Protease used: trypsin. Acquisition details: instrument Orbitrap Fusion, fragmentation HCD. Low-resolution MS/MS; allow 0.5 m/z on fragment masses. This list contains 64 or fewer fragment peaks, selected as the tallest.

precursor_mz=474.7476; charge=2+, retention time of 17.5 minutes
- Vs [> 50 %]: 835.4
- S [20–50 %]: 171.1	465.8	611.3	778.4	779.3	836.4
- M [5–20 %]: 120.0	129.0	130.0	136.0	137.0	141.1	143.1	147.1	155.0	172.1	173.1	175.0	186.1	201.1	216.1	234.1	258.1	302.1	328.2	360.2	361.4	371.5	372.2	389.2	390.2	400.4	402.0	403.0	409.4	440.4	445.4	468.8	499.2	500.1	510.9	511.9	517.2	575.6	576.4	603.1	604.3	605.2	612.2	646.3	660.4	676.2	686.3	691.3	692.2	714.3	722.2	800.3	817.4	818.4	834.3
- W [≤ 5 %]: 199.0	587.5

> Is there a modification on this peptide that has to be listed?
Yes, record a heavy SILAC label on K9.

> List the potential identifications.
LGSSSQSFK[Label:13C(6)15N(2)] [99%]

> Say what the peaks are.
120.0 is F immonium; 137.0 is y1-H2O; 143.1 is a2; 155.0 is y1; 171.1 is b2; 258.1 is b3; 302.1 is y2; 372.2 is y3-NH3; 389.2 is y3; 390.2 is y3 M+1; 409.4 is y8-H2O(2+); 465.8 is parent-H2O(2+); 499.2 is y4-H2O; 517.2 is y4; 604.3 is y5; 605.2 is y5 M+1; 691.3 is y6; 692.2 is y6 M+1; 778.4 is y7; 779.3 is y7 M+1; 817.4 is y8-H2O; 835.4 is y8; 836.4 is y8 M+1

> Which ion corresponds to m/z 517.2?
m/z 517.2 is labelled y4, which refers to the last 4 residues (QSFK), charge 1+.

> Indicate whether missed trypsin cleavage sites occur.
Zero.

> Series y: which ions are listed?
y1, y2, y3, y4, y5, y6, y7 and y8.